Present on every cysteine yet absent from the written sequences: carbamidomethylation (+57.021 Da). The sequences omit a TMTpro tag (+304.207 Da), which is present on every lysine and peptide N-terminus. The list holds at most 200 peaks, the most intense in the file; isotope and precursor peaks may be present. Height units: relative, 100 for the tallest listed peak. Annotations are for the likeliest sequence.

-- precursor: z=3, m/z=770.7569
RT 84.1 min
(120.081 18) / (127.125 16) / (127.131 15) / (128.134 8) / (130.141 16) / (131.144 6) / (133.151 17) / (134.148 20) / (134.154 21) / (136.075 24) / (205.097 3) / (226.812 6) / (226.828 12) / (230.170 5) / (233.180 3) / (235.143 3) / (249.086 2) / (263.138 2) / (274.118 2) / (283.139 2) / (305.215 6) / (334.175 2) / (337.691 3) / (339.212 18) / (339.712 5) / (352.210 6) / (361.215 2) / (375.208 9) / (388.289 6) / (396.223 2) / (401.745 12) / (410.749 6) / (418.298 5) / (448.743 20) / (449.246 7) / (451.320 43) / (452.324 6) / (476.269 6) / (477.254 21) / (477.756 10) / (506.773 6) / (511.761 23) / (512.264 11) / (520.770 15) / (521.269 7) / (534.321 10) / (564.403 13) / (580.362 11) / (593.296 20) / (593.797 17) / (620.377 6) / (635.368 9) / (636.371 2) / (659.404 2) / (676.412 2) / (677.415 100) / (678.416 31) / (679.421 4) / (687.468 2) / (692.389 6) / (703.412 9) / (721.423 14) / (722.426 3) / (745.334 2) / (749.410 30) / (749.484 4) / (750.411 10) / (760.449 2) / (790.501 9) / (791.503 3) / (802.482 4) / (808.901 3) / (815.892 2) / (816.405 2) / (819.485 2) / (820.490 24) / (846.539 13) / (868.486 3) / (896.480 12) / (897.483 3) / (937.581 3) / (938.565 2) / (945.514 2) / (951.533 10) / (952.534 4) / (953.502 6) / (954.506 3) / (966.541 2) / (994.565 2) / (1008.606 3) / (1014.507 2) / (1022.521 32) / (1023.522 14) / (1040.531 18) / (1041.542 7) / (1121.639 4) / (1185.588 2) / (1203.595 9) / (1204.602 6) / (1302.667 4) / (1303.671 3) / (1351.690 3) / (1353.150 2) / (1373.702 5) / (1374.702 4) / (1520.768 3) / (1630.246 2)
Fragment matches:
120.081 → imm. F
127.125 → reporter
127.131 → reporter
128.134 → reporter
130.141 → reporter
131.144 → reporter
133.151 → reporter
134.148 → reporter
134.154 → reporter
136.075 → imm. Y
205.097 → internal GF
235.143 → internal YV-CO
263.138 → internal YV
305.215 → tag ion
334.175 → internal YVA
339.212 → y3++
339.712 → y3++ isotope
451.320 → y1+
452.324 → y1+ isotope
534.321 → b3+
580.362 → y2+
635.368 → b4+
636.371 → b4+ isotope
659.404 → y3-H2O+
677.415 → y3+
678.416 → y3+ isotope
679.421 → y3+ 2nd isotope
692.389 → b5+
749.410 → b6+
750.411 → b6+ isotope
790.501 → y4+
791.503 → y4+ isotope
868.486 → a7+
896.480 → b7+
897.483 → b7+ isotope
953.502 → b8+
954.506 → b8+ isotope
1008.606 → y6+
1022.521 → b9-H2O+
1023.522 → b9-H2O+ isotope
1040.531 → b9+
1041.542 → b9+ isotope
1185.588 → b10-H2O+
1203.595 → b10+
1204.602 → b10+ isotope
1302.667 → b11+
1303.671 → b11+ isotope
1373.702 → b12+
1374.702 → b12+ isotope
1520.768 → b13+
Peptide call: TGATGGFGSYVAFIPEK 0.99
PTMs: only the fixed ones | Formula: C95[13C]14H166N20[15N]4O30 | Calculated mass: 2309.2553 Da | Explained intensity: 61% | Bonds covered: 14 of 16 | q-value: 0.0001

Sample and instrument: Proteins were cut into peptides with trypsin. The instrument used was Orbitrap Fusion Lumos.